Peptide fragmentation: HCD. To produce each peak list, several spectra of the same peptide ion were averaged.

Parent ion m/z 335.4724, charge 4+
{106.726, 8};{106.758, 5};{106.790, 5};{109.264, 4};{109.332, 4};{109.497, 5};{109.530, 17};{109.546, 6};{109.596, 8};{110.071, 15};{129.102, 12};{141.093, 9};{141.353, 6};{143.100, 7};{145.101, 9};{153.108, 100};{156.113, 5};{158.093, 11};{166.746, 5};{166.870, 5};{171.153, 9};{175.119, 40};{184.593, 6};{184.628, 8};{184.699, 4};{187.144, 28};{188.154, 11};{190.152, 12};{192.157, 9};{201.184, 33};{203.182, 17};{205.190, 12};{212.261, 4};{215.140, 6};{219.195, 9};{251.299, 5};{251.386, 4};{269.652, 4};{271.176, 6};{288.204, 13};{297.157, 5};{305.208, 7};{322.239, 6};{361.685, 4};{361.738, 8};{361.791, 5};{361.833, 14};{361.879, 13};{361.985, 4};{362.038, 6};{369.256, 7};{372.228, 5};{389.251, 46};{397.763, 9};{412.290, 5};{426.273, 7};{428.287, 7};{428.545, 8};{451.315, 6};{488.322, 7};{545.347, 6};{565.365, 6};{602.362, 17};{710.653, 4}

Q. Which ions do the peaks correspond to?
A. 158.093: y1-17; 175.119: y1; 271.176: y2-17; 288.204: y2; 305.208: whole tag; 369.256: b1^2; 372.228: y3-17; 389.251: y3; 397.763: b2^2; 426.273: b3^2; 488.322: y4; 545.347: y5; 602.362: y6

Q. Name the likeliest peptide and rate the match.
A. [+304.2054]-K[+304.2054]GGVTLR
Assignment confidence: secure
Close rivals: -

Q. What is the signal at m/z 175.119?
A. m/z 175.119, ion y1, the last residue (R), charge 1+.

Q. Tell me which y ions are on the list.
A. y1, y2, y3, y4, y5 and y6.